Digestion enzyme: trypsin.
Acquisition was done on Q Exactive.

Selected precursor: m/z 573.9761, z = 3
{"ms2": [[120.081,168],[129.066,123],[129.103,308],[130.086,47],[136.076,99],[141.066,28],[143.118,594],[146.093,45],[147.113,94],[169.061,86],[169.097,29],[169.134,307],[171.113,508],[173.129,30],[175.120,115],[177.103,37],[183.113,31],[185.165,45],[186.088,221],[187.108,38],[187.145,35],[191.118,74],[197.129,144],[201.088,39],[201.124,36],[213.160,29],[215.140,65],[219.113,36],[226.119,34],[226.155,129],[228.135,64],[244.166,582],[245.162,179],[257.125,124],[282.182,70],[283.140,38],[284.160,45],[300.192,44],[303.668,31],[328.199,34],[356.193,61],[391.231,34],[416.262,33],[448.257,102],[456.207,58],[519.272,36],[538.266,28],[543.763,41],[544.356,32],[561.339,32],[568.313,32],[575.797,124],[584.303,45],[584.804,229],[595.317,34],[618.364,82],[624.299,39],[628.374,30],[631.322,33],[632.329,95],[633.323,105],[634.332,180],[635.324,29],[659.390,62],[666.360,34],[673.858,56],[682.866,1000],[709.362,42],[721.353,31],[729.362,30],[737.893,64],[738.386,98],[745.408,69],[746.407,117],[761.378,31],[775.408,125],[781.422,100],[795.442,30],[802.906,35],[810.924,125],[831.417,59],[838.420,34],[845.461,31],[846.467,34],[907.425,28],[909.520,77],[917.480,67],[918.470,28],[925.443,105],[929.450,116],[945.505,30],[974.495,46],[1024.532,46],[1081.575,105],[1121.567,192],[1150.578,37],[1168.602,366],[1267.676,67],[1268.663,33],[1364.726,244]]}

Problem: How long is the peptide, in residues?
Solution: It contains 17 residues.

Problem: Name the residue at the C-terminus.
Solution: Residue: lysine (K).

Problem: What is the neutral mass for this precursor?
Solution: Using (m/z − 1.00728) × 3, the mass is 1718.906 Da.

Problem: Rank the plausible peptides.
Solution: VAGQPVSGDKYGIGFPK (confidence 0.99)

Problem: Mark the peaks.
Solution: {"147.11": "y1", "244.17": "y2", "391.23": "y3", "448.26": "y4", "561.34": "y5", "618.36": "y6", "781.42": "y7", "909.52": "y8", "1081.58": "y10", "1168.60": "y11", "584.80": "y11^2", "1267.68": "y12", "634.33": "y12^2", "1364.73": "y13", "682.87": "y13^2", "775.41": "y15^2", "810.92": "y16^2", "171.11": "b2", "228.14": "b3", "356.19": "b4", "129.10": "y1-18", "130.09": "y1-17", "226.16": "y2-18", "1150.58": "y11-18", "575.80": "y11-18^2", "673.86": "y13-18^2", "737.89": "y14-18^2", "738.39": "y14-17^2", "143.12": "a2", "328.20": "a4", "129.07": "internal AG", "169.10": "internal VS-18", "169.13": "internal PV-28", "186.09": "internal GQ", "187.11": "internal VS", "197.13": "internal PV", "226.12": "internal QP", "257.13": "internal AGQ", "283.14": "internal GQP", "284.16": "internal PVS", "456.21": "internal PVSGD", "584.30": "internal PVSGDK", "120.08": "immonium F", "136.08": "immonium Y"}